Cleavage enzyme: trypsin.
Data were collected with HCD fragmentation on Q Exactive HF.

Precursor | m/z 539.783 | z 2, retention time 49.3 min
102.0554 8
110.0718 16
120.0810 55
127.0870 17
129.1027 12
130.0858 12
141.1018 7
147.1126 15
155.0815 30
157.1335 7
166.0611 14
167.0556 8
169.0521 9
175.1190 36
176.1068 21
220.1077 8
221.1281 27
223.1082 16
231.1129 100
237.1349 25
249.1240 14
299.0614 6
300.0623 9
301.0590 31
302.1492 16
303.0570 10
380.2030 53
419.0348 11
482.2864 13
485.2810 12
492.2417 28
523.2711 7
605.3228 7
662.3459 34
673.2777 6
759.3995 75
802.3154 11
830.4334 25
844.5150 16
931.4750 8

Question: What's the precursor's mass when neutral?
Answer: The expression (m/z − 1.00728) × 2 evaluates to 1077.551 Da.

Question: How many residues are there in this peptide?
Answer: Residue count: 10.

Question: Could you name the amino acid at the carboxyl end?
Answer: Arginine (R).

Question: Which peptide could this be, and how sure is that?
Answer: FTAPGITTDR
Match probability: 99%
Also possible: n/a

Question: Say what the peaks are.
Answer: 120.0810: F immonium, 127.0870: internal PG-CO, 155.0815: internal PG, 175.1190: y_1, 221.1281: a_2, 231.1129: b_2-H2O, 249.1240: b_2, 302.1492: b_3-H2O, 380.2030: y_7^2, 492.2417: y_4, 605.3228: y_5, 662.3459: y_6, 759.3995: y_7, 830.4334: y_8, 931.4750: y_9

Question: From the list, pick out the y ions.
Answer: y1, y4, y5, y6, y7, y8 and y9.

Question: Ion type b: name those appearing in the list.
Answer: b2.

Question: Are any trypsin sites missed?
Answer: No.